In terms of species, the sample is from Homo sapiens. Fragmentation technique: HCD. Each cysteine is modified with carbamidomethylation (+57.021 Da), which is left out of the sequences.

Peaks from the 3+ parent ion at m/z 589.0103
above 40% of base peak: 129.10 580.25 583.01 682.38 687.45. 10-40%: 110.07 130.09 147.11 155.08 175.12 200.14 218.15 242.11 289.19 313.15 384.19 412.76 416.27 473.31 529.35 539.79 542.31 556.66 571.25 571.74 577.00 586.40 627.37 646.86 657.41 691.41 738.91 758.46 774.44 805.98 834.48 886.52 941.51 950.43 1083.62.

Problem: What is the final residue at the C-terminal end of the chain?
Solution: Lysine, K.

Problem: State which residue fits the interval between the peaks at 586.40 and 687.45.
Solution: Here the gap is 101.05, a match for threonine (T) with its residue mass of 101.05.

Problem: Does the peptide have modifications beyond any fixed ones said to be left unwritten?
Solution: Nope.

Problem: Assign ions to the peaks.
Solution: {"y1 +K": 147.11, "y2 +A": 218.15, "y3 +A": 289.19, "y5 +AL": 473.31, "y6 +L": 586.40, "y7 +T": 687.45, "y8(2+) +H": 412.76, "y11 +TGT": 1083.62, "y11(2+)": 542.31, "y13(2+) +AV": 627.37, "b10": 941.51, "b11(2+) +H": 539.79, "b13(2+) +TL": 646.86, "b14(2+) +A": 682.38, "b15(2+) +L": 738.91, "b16(2+) +A": 774.44, "y1-18": 129.10, "y1-17": 130.09, "y2-18": 200.14, "p-18(3+)": 583.01, "H immonium": 110.07}

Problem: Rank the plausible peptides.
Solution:
1) NGALRAVTGTHTLALAAK (near certain)